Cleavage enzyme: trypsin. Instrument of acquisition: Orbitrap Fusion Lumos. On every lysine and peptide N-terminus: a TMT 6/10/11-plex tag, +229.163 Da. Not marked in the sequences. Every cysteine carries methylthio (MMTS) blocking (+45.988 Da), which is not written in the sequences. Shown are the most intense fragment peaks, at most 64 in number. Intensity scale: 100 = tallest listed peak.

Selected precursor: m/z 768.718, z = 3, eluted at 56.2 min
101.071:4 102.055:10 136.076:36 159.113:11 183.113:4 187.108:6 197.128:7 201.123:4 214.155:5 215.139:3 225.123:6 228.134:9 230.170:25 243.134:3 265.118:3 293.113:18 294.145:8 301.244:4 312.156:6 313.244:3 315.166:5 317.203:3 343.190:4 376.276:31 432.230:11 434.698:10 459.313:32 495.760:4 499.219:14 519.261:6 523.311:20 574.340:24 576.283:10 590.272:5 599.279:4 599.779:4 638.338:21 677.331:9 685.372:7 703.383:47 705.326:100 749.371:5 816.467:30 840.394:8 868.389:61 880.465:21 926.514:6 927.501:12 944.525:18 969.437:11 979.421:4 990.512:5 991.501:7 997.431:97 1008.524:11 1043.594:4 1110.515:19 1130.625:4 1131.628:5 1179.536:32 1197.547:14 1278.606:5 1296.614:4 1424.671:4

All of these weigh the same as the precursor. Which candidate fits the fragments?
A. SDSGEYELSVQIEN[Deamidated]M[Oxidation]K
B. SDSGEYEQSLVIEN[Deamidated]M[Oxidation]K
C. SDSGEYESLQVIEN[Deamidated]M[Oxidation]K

Best fit: A
Series b and y, matched ions: 16 for A, 12 for B and 13 for C.

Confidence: 0.99
Fragment ions: {"101.071": "imm(Q)", "102.055": "imm(E)", "136.076": "imm(Y)", "159.113": "int. SV-CO", "183.113": "int. LS-H2O", "187.108": "int. SV", "201.123": "int. LS", "215.139": "int. EL-CO", "225.123": "int. EL-H2O", "228.134": "int. VQ", "230.170": "tag ion", "243.134": "int. EL", "265.118": "int. EY-CO", "293.113": "int. EY", "315.166": "int. SVQ", "317.203": "b1", "376.276": "y1", "432.230": "b2", "459.313": "y2-CH4SO", "495.760": "y6-H2O++", "519.261": "b3", "523.311": "y2", "574.340": "y3-CH4SO", "576.283": "b4", "638.338": "y3", "677.331": "a5", "703.383": "y4-CH4SO", "705.326": "b5", "749.371": "y4-H2O", "816.467": "y5-CH4SO", "840.394": "a6", "868.389": "b6", "880.465": "y5", "944.525": "y6-CH4SO", "969.437": "a7", "979.421": "b7-H2O", "990.512": "y6-H2O", "991.501": "y6-NH3", "997.431": "b7", "1008.524": "y6", "1043.594": "y7-CH4SO", "1110.515": "b8", "1130.625": "y8-CH4SO", "1131.628": "y8-CH4SO M+1", "1179.536": "b9-H2O", "1197.547": "b9", "1278.606": "b10-H2O", "1296.614": "b10", "1424.671": "b11"}